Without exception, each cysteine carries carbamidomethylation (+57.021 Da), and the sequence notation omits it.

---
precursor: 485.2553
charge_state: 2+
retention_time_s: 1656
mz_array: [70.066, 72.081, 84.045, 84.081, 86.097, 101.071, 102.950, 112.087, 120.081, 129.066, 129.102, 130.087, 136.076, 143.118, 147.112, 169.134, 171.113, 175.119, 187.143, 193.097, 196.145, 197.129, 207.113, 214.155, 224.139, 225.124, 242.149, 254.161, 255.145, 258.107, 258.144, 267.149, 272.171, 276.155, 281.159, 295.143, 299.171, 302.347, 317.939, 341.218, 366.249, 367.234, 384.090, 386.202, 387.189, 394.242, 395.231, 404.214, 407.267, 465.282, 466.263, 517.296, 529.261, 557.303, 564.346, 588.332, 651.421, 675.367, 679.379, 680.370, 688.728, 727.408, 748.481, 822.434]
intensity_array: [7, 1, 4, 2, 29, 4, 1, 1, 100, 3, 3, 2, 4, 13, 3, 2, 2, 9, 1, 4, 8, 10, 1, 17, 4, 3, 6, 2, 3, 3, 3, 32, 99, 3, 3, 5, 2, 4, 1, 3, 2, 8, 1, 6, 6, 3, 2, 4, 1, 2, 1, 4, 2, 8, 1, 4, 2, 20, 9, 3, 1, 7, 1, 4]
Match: FFSAIQEK, 99%
Modifications: none | Theoretical neutral mass: 968.4967 Da | Precursor error: -0.7 ppm | Bond coverage: 7 of 7 | Precursor neutral mass: 968.496 Da
Annotated peaks: 147.112 [y1]; 276.155 [y2]; 404.214 [y3]; 517.296 [y4]; 588.332 [y5]; 675.367 [y6]; 822.434 [y7]; 295.143 [b2]; 129.102 [y1-H2O]; 130.087 [y1-NH3]; 258.144 [y2-H2O]; 386.202 [y3-H2O]; 387.189 [y3-NH3]; 267.149 [a2]; 214.155 [int. IQ-CO]; 242.149 [int. IQ]; 258.107 [int. QE]; 84.045 [imm E-H2O]; 84.081 [imm K-NH3]; 86.097 [imm L/I]; 101.071 [imm Q]; 120.081 [imm F]

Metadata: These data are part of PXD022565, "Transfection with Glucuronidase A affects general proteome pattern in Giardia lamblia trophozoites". Species of origin: Giardia duodenalis assemblage B. The sample: strain: WBC6; material: trophozoites; genotype: wild type (untransfected); medium: modified TYI-S-33. For digestion, trypsin was used. Precursors were fragmented using HCD; instrument: Q Exactive HF.